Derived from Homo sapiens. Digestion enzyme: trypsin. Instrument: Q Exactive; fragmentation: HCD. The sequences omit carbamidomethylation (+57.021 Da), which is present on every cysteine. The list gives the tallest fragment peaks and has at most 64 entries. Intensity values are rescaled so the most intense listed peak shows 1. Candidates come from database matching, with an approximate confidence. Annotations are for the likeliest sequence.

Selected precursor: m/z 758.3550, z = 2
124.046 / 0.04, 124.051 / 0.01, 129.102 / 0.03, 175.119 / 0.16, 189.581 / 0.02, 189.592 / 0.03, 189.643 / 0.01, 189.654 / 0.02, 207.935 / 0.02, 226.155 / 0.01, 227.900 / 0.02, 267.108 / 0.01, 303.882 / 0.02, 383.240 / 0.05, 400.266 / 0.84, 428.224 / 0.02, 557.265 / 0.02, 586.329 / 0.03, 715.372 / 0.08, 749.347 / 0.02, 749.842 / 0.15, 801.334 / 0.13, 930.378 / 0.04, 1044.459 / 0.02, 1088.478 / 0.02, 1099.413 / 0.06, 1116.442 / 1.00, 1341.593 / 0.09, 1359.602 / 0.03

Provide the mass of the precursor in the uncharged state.
1514.695 Da [(m/z − 1.00728) × 2].

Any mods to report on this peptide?
Modifications to report: none.

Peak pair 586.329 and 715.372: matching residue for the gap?
Spacing 129.043 -> glutamate (E), residue mass 129.043.

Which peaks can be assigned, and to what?
175.119	y1 +R
400.266	y3 +PK
586.329	y5 +AD
715.372	y6 +E
1088.478	y9 +EED
1359.602	y12 +AAE
428.224	b4
557.265	b5 +E
801.334	b7 +ED
930.378	b8 +E
1116.442	b10 +AD
1341.593	b12 +PK
383.240	y3-NH3
1099.413	b10-NH3
749.347	precursor-H2O(2+)
749.842	precursor-NH3(2+)
226.155	int(PK)

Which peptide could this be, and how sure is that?
RAAEEEDEADPKR (99%)

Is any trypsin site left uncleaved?
2, after R1 and K12.

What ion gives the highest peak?
That's b10 at m/z 1116.442, in other words the first 10 residues (RAAEEEDEAD), charge 1+.

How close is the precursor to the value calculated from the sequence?
We calculate m/z 758.3553, so the error is -0.4 ppm.